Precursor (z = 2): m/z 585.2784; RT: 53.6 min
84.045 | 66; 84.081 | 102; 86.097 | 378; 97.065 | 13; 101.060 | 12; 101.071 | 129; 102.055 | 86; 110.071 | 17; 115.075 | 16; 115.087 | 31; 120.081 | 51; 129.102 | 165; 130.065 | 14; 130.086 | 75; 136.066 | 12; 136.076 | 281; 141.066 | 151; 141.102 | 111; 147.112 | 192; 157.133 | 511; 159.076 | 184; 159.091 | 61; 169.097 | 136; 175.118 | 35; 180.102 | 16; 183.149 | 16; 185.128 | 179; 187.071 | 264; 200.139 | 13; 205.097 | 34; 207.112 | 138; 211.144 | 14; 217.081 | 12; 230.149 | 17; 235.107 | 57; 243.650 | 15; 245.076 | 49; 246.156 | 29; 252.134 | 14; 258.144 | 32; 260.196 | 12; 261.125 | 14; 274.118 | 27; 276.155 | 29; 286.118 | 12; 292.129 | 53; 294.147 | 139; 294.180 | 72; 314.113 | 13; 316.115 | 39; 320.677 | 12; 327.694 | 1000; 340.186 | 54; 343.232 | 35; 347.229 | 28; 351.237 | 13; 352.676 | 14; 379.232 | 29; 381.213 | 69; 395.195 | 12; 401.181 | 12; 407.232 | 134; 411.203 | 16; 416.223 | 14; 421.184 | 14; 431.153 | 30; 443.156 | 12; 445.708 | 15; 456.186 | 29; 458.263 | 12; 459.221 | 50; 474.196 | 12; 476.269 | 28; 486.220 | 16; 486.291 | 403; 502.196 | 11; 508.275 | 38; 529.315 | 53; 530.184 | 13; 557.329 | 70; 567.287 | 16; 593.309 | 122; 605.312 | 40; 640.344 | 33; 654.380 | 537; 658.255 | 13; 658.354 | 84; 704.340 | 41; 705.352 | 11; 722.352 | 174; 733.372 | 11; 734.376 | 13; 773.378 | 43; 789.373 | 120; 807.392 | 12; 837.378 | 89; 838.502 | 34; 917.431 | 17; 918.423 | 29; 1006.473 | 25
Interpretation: YAQW[+15.9949]EESLK
Confidence in the match: 75%
Peaks accounted for: 84.045 -> imm. E-H2O, 84.081 -> imm. K-NH3, 86.097 -> imm. L/I, 101.071 -> imm. Q, 102.055 -> imm. E, 129.102 -> y1-H2O, 130.086 -> y1-NH3, 136.076 -> imm. Y, 147.112 -> y1, 159.091 -> imm. W, 207.112 -> a2, 235.107 -> b2, 260.196 -> y2, 347.229 -> y3, 395.195 -> y6-H2O(2+), 458.263 -> y4-H2O, 459.221 -> y7-H2O(2+), 476.269 -> y4, 605.312 -> y5, 789.373 -> y6-H2O, 807.392 -> y6, 917.431 -> y7-H2O, 918.423 -> y7-NH3, 1006.473 -> y8

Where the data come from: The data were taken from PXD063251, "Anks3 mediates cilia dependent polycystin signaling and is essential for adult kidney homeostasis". Sample species: Mus musculus. The study asks how Anks3 mediates cilia-dependent polycystin signaling in the kidney. Anks3 was immunoprecipitated from primary kidney cell cultures of an inducible Pkd1 conditional mouse line, with (Pkd1 knockout) or without (wild type) in vitro doxycycline induction, three mice each. The Anks3 interactors and phosphorylation changes were compared by label-free proteomics. Protein cleavage by trypsin. Mass spectrometer: Q Exactive Plus.